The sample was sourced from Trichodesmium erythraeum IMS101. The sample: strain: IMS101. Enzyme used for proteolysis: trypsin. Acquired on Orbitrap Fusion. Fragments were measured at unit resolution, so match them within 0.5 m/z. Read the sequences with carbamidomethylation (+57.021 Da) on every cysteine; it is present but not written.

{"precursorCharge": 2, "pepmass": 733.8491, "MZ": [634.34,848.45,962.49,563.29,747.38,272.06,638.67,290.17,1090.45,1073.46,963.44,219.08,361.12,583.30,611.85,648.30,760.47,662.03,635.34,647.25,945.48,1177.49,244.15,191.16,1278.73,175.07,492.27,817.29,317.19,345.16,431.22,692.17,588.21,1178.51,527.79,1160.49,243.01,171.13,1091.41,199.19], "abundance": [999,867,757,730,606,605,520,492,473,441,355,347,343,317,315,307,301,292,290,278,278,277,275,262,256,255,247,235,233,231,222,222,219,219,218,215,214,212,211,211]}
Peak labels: [(171.13, "b2-H2O"), (175.07, "y1"), (272.06, "b3-H2O or y2-H2O"), (290.17, "y2 or b3"), (361.12, "y3"), (492.27, "y4"), (563.29, "y5"), (634.34, "y6"), (635.34, "y6 M+1"), (747.38, "y7"), (848.45, "y8"), (945.48, "y9-NH3"), (962.49, "y9"), (963.44, "y9 M+1"), (1090.45, "y10"), (1091.41, "y10 M+1"), (1160.49, "b12-NH3"), (1177.49, "y11 or b12"), (1278.73, "y12")]
Candidates, best first:
  STTSQNTLAAMAN(deam)R (0.85)
  something else (0.15)
Modifications: deamidation on N13
Formula: C57H99N19O24S
Error: +0.4 ppm
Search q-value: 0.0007
From protein: Nitrogenase iron protein (nifH, O34106)
Protein positions: 15-28
Residues the ladder does not order: S1-T2, T3-S4, A12-N13